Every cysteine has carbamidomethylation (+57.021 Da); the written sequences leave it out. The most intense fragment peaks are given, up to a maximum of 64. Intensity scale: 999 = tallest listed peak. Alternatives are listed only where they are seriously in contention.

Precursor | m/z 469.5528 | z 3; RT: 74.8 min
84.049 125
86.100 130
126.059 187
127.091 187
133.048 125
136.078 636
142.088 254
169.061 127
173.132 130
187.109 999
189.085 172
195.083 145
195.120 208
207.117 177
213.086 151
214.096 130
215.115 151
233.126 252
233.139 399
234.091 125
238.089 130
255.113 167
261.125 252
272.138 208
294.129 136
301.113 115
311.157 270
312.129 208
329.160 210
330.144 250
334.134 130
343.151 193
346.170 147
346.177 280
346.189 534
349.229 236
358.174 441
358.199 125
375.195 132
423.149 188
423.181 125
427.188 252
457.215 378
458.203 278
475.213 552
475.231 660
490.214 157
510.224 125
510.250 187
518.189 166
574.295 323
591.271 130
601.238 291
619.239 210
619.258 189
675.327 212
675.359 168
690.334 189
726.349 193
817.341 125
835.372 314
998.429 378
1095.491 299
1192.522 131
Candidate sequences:
* DVPPYCTVEGNR (0.99)
PTMs: only the fixed ones; Chemical formula: C59H91N17O21S; Bond coverage: 7 of 11; Taxon: Helicobacter pylori; Precursor neutral mass: 1405.637 Da
Peaks accounted for:
m/z 136.078: immonium Y
m/z 187.109: a(2)
m/z 272.138: y(2)-NH3
m/z 301.113: int. EGN
m/z 329.160: y(3)-NH3
m/z 346.189: y(3)
m/z 358.174: int. PPY
m/z 457.215: y(4)-H2O
m/z 458.203: y(4)-NH3
m/z 475.231: y(4)
m/z 574.295: y(5)
m/z 619.258: int. PPYCT
m/z 835.372: y(7)
m/z 998.429: y(8)
m/z 1095.491: y(9)
m/z 1192.522: y(10)

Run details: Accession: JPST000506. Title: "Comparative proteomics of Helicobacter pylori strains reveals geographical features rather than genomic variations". Experimental condition: organism: Helicobacter pylori. Cleaved with trypsin.